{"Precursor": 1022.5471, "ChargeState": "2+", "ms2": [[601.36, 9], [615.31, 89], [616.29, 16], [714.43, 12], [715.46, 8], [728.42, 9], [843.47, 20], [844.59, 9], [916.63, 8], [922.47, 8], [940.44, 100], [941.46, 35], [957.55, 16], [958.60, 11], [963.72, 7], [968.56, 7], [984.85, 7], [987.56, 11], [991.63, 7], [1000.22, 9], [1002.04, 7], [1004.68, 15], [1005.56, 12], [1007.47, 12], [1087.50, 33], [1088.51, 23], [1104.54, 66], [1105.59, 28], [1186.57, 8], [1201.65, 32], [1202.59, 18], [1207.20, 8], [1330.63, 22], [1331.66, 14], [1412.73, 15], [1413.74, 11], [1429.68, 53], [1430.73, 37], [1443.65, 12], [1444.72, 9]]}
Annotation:
y5+ 615.31
y6+ 728.42
y8+ 940.44
y9+ 1087.50
y11+ 1330.63
y12+ 1443.65
y15++ 916.63
b5+ 601.36
b6+ 714.43
b8+ 957.55
b9+ 1104.54
b12+ 1429.68
y8-H2O+ 922.47
b12-NH3+ 1412.73
b7+ or y7+ 843.47
y10+ or b10+ 1201.65
y5+ 13C 616.29
y8+ 13C 941.46
b8+ 13C 958.60
y9+ 13C 1088.51
b9+ 13C 1105.59
y11+ 13C 1331.66
b12-NH3+ 13C 1413.74
b12+ 13C 1430.73
y12+ 13C 1444.72
Potential peptides:
1. LVQFLLENFPDLPEIEK (90%)
Calculated monoisotopic mass: 2043.0928 Da; Precursor mass error: -6.5 ppm; Bond coverage: 7 of 16; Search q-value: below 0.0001; Precursor neutral mass: 2043.080 Da; Order not fixed by the main ion series: L1-V2, Q3-L5, E7-N8, P10-D11, P13-K17

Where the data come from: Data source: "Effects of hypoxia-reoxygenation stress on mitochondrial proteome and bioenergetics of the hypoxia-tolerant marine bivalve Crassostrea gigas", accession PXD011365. Source species: Magallana gigas. Recorded for this sample: material: gill mitochondria; extract: phosphoprotein-enriched mitochondrial proteins. enzyme=trypsin. Fragment tolerance: 0.5 m/z.